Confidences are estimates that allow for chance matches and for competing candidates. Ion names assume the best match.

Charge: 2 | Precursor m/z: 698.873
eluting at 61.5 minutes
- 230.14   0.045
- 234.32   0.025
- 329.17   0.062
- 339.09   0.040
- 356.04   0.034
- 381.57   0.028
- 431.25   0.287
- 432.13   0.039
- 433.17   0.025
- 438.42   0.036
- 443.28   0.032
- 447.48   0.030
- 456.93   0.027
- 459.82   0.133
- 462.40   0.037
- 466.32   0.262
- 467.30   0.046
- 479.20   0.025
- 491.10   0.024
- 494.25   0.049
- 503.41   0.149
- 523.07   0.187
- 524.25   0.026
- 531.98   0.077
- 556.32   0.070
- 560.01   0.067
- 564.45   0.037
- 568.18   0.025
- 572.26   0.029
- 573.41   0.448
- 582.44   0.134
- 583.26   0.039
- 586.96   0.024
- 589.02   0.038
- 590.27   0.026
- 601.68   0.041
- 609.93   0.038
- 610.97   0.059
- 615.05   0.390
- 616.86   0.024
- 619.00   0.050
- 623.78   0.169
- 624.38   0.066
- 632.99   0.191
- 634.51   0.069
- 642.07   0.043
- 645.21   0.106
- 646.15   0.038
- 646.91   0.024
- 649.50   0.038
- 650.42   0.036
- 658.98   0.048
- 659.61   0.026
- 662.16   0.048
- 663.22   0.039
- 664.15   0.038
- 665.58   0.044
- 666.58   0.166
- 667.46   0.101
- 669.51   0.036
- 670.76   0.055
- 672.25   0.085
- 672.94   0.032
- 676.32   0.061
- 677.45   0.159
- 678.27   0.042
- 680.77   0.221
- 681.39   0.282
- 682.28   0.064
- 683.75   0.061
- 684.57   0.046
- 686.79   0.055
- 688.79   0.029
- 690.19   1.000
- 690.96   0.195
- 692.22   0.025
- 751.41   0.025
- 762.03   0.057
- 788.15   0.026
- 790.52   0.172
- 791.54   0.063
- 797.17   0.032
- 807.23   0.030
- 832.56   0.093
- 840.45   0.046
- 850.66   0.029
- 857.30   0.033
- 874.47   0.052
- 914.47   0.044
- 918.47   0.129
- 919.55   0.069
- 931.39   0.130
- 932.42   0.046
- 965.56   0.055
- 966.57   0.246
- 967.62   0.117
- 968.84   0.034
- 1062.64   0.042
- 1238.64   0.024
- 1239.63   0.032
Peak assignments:
m/z 479.20: y5
m/z 874.47: y9
m/z 931.39: y10 +G
m/z 329.17: b1 +[+229.1629]-V
m/z 466.32: b2 +H
m/z 677.45: b5 +GPG
m/z 790.52: b6 +I
m/z 918.47: b7 +Q
m/z 459.82: b7++
m/z 503.41: b8++ +S
m/z 1062.64: b9 +G
m/z 582.44: b10++ +T
m/z 632.99: b11++ +T
m/z 573.41: b10-H2O++
m/z 438.42: a2
m/z 523.07: b3 or b9-H2O++
m/z 690.19: precursor-H2O++
m/z 467.30: b2 isotope
m/z 678.27: b5 isotope
m/z 791.54: b6 isotope
m/z 919.55: b7 isotope
m/z 932.42: y10 isotope
Leading candidate: [+229.1629]-VHGPGIQSGTTN [very high, 99%]
Modifications: a TMT 6/10/11-plex tag on the N-terminus
Formula: C56[13C]4H98N17[15N]O20
Calculated mass: 1395.7309 Da
Intensity explained: 41%
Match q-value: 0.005
Protein match: Filamin-A (FLNA, P21333)
Termini: one end was not made by the enzyme

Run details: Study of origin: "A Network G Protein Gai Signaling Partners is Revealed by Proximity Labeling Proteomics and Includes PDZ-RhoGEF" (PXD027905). Sample organism: Homo sapiens. Peptides were produced with trypsin as the protease. MS instrument: Orbitrap Fusion | fragmentation: CID. Fragment tolerance: 0.5 m/z.